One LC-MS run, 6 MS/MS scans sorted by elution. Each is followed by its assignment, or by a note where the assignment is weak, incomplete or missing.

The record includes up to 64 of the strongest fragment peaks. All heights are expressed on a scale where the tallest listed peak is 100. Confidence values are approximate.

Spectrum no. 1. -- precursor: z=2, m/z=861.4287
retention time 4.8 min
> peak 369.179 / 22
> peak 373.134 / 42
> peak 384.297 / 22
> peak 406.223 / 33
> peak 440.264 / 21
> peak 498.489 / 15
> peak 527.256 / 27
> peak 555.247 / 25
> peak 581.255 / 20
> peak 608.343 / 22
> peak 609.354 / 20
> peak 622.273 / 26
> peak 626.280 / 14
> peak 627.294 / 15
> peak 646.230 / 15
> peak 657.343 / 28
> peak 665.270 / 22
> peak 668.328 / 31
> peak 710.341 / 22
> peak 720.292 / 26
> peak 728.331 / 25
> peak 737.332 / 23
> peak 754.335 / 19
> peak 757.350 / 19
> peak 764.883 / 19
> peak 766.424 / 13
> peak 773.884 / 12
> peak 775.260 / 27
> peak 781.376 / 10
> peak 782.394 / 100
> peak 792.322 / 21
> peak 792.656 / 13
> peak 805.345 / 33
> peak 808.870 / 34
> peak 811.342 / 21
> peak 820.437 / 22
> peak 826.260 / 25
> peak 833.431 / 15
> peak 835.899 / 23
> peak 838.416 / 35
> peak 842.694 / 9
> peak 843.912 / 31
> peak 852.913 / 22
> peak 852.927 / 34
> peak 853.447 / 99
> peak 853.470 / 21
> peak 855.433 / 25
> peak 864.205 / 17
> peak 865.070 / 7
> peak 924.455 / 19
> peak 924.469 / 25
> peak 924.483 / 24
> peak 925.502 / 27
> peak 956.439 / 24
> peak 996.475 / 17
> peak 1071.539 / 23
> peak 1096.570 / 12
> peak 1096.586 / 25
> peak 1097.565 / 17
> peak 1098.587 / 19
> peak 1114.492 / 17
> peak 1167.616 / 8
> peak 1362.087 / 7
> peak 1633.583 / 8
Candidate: [Carbamidomethyl]-TPGNQATAASGTPAPPAR 40%
Observed mass: 1720.843 Da
Peak annotations:
440.264  y4
608.343  y6 +PA
766.424  y8 +GT
853.447  y9 +S
924.483  y10 +A
1096.570  y12 +TA
1167.616  y13 +A
782.394  y17++
555.247  b5
626.280  b6 +A
956.439  b10
1114.492  b12 +GT
773.884  y17-NH3++
527.256  a5
852.913  prec-NH3++

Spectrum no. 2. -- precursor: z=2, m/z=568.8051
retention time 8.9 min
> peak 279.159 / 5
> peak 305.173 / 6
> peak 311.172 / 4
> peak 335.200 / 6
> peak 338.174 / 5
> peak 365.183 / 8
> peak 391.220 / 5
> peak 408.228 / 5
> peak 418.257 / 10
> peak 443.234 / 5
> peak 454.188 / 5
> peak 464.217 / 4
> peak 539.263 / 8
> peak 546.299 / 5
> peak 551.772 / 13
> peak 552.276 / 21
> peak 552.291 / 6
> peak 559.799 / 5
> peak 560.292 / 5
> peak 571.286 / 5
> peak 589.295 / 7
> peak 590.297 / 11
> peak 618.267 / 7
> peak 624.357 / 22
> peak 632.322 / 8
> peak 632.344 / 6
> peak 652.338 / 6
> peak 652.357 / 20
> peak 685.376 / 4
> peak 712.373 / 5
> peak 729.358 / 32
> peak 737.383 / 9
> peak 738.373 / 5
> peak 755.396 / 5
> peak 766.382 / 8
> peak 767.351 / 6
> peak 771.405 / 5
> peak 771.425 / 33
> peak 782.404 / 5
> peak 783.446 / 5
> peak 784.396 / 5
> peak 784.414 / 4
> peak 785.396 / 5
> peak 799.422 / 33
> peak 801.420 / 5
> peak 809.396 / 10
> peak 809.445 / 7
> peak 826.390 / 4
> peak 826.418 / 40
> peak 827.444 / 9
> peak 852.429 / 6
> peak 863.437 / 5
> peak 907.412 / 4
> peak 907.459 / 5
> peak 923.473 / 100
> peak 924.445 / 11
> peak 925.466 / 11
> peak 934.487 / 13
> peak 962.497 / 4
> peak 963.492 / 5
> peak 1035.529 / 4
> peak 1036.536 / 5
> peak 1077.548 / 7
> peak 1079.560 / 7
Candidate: [Carbamidomethyl]-RPPPFFYR 85%
Monoisotopic mass: 1135.5927 Da
Error: +2.6 ppm
Species: Mus musculus
Observed mass: 1135.596 Da
Peak annotations:
338.174  y2 +YR
632.322  y4 +FF
729.358  y5 +P
365.183  y5++
826.418  y6 +P
923.473  y7 +P
408.228  b3 +[Carbamidomethyl]-RPP
652.357  b5 +PF
799.422  b6 +F
962.497  b7 +Y
809.396  y6-NH3
782.404  b6-NH3
624.357  a5
771.425  a6
934.487  a7
559.799  prec-H2O++
560.292  prec-NH3++

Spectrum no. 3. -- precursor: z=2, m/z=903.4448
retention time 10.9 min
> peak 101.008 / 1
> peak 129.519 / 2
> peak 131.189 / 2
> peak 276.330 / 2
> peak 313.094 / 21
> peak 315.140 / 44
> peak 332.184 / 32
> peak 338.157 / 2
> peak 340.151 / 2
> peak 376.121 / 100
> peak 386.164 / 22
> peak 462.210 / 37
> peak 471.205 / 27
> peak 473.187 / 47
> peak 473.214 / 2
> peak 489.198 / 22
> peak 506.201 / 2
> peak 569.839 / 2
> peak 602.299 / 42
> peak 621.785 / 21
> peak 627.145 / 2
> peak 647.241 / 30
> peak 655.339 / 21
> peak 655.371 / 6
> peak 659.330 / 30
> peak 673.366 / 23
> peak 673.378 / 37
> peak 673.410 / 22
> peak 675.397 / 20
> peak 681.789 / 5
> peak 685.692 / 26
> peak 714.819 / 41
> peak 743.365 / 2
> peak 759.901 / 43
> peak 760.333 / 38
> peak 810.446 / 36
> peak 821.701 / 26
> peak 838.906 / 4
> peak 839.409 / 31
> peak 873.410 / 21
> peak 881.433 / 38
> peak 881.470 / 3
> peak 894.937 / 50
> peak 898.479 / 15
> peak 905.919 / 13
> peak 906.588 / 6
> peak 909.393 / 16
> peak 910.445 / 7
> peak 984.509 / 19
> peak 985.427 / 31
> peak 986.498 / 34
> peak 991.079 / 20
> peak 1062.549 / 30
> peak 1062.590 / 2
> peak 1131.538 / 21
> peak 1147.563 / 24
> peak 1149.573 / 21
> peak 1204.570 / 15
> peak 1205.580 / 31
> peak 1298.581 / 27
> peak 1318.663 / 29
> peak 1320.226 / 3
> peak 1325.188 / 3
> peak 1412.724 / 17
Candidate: [Carbamidomethyl]-AC[Carbamidomethyl]SLLGYSSHDLIGQK 35%
Observed mass: 1804.875 Da
Peak annotations:
673.378  y6
810.446  y7 +H
984.509  y9 +SS
1147.563  y10 +Y
1204.570  y11 +G
839.409  y15++
376.121  b3 +[Carbamidomethyl]-AC[Carbamidomethyl]S
602.299  b5 +LL
659.330  b6 +G
909.393  b8 +YS
655.371  y6-H2O
1412.724  y13-H2O
471.205  b4-H2O
894.937  prec-NH3++

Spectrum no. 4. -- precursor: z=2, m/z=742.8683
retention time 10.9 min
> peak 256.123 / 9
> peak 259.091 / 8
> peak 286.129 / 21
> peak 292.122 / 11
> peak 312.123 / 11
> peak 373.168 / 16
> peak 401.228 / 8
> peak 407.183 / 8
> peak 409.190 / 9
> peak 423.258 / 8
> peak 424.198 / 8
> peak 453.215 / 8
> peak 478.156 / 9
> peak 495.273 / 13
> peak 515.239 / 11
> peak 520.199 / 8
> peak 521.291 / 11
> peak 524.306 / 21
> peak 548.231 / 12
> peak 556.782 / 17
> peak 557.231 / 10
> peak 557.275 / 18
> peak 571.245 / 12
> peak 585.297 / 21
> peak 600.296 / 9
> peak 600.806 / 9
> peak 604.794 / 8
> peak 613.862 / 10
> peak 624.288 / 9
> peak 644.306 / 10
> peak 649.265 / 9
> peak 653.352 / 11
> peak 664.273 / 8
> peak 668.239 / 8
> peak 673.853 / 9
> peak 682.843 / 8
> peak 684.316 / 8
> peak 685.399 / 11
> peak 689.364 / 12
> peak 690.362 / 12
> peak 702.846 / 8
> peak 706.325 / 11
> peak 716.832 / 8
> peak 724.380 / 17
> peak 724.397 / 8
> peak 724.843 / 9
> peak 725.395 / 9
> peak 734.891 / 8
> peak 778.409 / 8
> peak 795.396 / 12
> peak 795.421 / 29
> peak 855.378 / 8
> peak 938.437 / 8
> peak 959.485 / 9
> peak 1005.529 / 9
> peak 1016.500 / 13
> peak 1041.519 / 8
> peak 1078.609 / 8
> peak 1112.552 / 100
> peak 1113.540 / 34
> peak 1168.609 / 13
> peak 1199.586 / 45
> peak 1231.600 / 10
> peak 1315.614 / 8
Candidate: [Carbamidomethyl]-LDSPGYAAETYLK 70%
Observed mass: 1483.722 Da
Peak annotations:
423.258  y3 +YLK
524.306  y4 +T
653.352  y5 +E
724.380  y6 +A
795.421  y7 +A
1112.552  y10 +PGY
556.782  y10++
1199.586  y11 +S
600.296  y11++
373.168  b3 +[Carbamidomethyl]-LDS

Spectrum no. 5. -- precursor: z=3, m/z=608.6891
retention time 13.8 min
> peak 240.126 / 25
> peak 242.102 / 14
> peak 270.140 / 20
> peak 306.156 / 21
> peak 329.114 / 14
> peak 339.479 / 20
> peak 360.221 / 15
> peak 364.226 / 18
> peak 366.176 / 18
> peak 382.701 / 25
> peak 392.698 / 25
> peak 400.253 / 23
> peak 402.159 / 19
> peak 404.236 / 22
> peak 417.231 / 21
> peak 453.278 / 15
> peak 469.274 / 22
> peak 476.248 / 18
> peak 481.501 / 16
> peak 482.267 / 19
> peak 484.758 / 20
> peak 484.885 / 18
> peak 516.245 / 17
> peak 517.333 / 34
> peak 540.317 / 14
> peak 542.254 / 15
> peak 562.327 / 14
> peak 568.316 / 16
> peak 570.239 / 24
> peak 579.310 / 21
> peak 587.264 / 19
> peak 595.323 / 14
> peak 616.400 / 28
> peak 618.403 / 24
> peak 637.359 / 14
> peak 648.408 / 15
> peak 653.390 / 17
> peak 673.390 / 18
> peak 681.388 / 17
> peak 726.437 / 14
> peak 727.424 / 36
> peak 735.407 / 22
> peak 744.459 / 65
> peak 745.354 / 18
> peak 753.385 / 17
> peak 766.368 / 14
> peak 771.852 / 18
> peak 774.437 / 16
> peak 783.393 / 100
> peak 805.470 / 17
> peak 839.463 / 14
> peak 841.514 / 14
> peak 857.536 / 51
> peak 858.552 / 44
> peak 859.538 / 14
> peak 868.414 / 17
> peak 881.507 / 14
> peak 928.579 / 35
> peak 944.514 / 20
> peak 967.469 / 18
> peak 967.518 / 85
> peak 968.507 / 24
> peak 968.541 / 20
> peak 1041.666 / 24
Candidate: [Carbamidomethyl]-SQADKPVLAIQVLGTVK 40%
Observed mass: 1823.045 Da
Peak annotations:
517.333  y5
616.400  y6 +V
744.459  y7 +Q
857.536  y8 +I
928.579  y9 +A
1041.666  y10 +L
783.393  b7
967.518  b9 +LA
766.368  b7-NH3

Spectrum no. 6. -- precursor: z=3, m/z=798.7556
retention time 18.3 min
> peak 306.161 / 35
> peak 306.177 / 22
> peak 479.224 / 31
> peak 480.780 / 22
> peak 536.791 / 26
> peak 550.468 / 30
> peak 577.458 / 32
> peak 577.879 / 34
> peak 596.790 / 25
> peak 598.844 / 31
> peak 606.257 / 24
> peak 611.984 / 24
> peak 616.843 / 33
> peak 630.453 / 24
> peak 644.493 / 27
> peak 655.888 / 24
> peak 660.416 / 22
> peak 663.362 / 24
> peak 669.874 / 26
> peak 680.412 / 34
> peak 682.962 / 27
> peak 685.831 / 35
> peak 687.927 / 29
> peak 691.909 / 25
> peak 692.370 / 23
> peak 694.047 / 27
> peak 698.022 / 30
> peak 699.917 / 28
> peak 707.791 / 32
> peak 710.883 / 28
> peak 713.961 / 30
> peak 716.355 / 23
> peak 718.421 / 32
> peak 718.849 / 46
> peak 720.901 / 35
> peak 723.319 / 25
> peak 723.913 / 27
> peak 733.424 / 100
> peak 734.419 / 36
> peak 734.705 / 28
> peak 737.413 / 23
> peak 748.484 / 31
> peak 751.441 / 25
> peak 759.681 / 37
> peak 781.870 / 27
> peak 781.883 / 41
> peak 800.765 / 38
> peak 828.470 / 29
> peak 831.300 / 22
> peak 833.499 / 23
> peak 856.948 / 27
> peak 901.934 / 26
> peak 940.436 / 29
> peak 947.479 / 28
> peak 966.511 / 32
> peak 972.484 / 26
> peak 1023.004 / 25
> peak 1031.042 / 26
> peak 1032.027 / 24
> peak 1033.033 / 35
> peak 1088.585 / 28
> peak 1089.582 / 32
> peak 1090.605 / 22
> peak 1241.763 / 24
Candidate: [Carbamidomethyl]-YLEEERPFAIEQVTGMLLAK 35%
Observed mass: 2393.245 Da
Peak annotations:
733.424  y7
480.780  y9++ +QV
1089.582  y10 +E
710.883  y13++ +FAI
966.511  y17++
1031.042  y18++ +E
596.790  b9++
781.883  b12++ +IEQ
536.791  y10-NH3++
828.470  y15-H2O++
479.224  b7-NH3++
901.934  b15-NH3++
306.177  a2

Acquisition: Organism(s): Mus musculus. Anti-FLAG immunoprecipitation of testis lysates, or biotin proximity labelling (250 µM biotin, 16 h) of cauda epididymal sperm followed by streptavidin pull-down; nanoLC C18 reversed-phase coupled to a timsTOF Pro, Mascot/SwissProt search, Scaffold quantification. Sample details: method: nanoLC-MS/MS, timsTOF Pro. The enzyme used for digestion was trypsin.